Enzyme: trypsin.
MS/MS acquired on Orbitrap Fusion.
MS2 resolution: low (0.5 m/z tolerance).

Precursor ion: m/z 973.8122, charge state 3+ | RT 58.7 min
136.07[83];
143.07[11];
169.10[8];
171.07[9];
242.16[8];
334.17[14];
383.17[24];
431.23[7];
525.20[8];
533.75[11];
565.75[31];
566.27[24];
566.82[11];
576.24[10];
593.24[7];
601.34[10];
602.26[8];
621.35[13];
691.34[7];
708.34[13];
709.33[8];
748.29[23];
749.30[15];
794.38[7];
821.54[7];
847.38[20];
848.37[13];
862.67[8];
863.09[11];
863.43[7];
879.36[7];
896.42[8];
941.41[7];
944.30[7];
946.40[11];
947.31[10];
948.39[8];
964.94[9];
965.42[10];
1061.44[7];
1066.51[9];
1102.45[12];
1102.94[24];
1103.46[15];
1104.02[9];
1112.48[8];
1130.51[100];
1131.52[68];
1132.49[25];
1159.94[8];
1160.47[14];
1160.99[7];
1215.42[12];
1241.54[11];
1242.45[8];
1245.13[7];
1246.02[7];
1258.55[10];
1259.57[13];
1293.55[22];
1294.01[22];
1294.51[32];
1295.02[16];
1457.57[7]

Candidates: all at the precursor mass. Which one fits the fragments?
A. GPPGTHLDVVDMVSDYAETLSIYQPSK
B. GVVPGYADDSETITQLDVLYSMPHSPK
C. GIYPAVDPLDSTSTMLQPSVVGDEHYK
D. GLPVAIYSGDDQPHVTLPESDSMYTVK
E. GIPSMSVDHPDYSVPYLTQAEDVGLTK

C
b and y ions that find a matching peak: 2 for A, 3 for B, 17 for C, 3 for D and 2 for E.

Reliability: high, 99%
Identified fragments: Y immonium 136.07; a2 143.07; b2 171.07; b3 334.17; b4 431.23; y10^2+ 565.75; y4 576.24; b6 601.34; y5 691.34; y6 748.29; y7 847.38; y7 iso1 848.37; y24^3+ 863.09; y16^2+ 896.42; b18^2+ 944.30; y8 946.40; y20^2+ 1102.94; y10-H2O 1112.48; y10 1130.51; y10 iso1 1131.52; y21^2+ 1160.47; y11-NH3 1241.54; y11-NH3 iso1 1242.45; y23^2+ 1245.13; y11 1258.55; y24^2+ 1293.55